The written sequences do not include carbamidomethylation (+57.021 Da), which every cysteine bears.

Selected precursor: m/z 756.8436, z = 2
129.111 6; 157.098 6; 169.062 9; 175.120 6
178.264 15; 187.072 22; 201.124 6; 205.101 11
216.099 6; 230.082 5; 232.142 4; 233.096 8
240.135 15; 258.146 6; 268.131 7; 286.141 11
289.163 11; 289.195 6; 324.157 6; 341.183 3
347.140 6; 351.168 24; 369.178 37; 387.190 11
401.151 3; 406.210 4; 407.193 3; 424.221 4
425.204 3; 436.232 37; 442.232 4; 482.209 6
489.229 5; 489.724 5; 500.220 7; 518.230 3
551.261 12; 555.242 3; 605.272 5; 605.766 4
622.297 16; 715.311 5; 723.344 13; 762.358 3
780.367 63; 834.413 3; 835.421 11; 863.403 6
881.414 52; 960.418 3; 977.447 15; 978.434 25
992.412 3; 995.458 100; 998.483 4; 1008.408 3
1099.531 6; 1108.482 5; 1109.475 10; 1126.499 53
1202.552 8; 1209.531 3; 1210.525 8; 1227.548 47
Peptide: EGVTMNTGTADFGGR 99%
PTMs: none
Monoisotopic mass: 1511.6675 Da
Share of listed intensity explained: 82%
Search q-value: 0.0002
Protein match: Acyl-[acyl-carrier-protein]--UDP-N-acetylglucosamine O-acyltransferase (lpxA, Q2K8X7)
Location: 96-110
Species: Rhizobium etli
Observed mass: 1511.673 Da
Residues the ladder does not order: E1-G2
What each peak is:
- 995.458: y10
- 780.367: y8
- 1126.499: y11
- 881.414: y9
- 1227.548: y12
- 369.178: b4-H2O
- 436.232: y4
- 978.434: y10-NH3
- 187.072: b2
- 622.297: y6
- 977.447: y10-H2O
- 723.344: y7
- 551.261: y5
- 289.163: y3
- 286.141: b3
- 387.190: b4
- 205.101: int TM-CO
- 1109.475: y11-NH3
- 169.062: b2-H2O
- 1210.525: y12-NH3
- 233.096: int TM
- 500.220: b5-H2O
- 268.131: b3-H2O
- 258.146: a3
- 175.120: y1
- 216.099: int NT
- 347.140: int TMN
- 863.403: y9-H2O
- 201.124: int VT
- 157.098: int GV
- 489.229: y10-H2O++
- 605.272: y6-NH3
- 715.311: b7-H2O
- 489.724: y10-NH3++
- 1108.482: y11-H2O
- 232.142: y2
- 605.766: y12-NH3++
- 1209.531: y12-H2O
- 762.358: y8-H2O
- 555.242: y11-NH3++
- 518.230: b5

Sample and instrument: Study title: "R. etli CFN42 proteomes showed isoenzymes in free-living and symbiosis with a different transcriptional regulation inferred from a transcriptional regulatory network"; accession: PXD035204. The analysed material came from Rhizobium etli CFN 42. The sample: strain: CFN42; material: bacteroids from root nodules; setting: symbiosis with Phaseolus vulgaris; time: 18 days post-inoculation. The protein sample was treated with trypsin for digestion. Spectra were recorded on LTQ using HCD fragmentation.